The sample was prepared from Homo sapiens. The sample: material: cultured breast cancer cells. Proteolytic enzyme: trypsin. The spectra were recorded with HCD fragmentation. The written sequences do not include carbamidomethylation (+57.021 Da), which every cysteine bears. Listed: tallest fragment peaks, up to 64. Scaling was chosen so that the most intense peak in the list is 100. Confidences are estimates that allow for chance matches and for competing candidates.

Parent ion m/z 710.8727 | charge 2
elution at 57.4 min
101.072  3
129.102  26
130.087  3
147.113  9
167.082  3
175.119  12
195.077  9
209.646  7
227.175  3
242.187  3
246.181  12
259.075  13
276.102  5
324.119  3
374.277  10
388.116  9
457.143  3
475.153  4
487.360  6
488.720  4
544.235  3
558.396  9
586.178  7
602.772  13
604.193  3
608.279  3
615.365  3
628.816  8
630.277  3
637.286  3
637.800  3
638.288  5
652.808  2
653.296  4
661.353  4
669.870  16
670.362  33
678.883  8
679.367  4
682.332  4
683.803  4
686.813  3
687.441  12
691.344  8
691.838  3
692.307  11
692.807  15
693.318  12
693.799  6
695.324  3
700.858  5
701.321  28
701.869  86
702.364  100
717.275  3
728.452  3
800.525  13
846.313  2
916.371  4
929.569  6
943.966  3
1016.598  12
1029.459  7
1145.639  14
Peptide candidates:
1) QM(ox)ESELEALKVK | 0.99
Chemical formula: C60H105N15O22S
Calculated monoisotopic mass: 1419.7279 Da
Backbone bonds with an ion: 10 of 11
Organism: Homo sapiens
Order not fixed by the main ion series: Q1-M2
Marked peaks:
101.072  3 (a1)
129.102  26 (y1-H2O)
130.087  3 (y1-NH3)
147.113  9 (y1)
167.082  3 (n/a)
175.119  12 (n/a)
195.077  9 (n/a)
209.646  7 (n/a)
227.175  3 (n/a)
242.187  3 (LK internal)
246.181  12 (y2)
259.075  13 (b2-NH3)
276.102  5 (b2)
324.119  3 (n/a)
374.277  10 (y3)
388.116  9 (b3-NH3)
457.143  3 (n/a)
475.153  4 (b4-NH3)
487.360  6 (y4)
488.720  4 (n/a)
544.235  3 (n/a)
558.396  9 (y5)
586.178  7 (n/a)
602.772  13 (n/a)
604.193  3 (b5-NH3)
608.279  3 (n/a)
615.365  3 (n/a)
628.816  8 (b11-H2O 2+)
630.277  3 (n/a)
637.286  3 (n/a)
637.800  3 (n/a)
638.288  5 (n/a)
652.808  2 (n/a)
653.296  4 (n/a)
661.353  4 (n/a)
669.870  16 (n/a)
670.362  33 (n/a)
678.883  8 (n/a)
679.367  4 (n/a)
682.332  4 (n/a)
683.803  4 (n/a)
686.813  3 (n/a)
687.441  12 (y6)
691.344  8 (n/a)
691.838  3 (n/a)
692.307  11 (n/a)
692.807  15 (n/a)
693.318  12 (n/a)
693.799  6 (n/a)
695.324  3 (n/a)
700.858  5 (n/a)
701.321  28 (n/a)
701.869  86 (precursor-H2O 2+)
702.364  100 (precursor-NH3 2+)
717.275  3 (b6-NH3)
728.452  3 (n/a)
800.525  13 (y7)
846.313  2 (b7-NH3)
916.371  4 (b8-H2O)
929.569  6 (y8)
943.966  3 (n/a)
1016.598  12 (y9)
1029.459  7 (b9-H2O)
1145.639  14 (y10)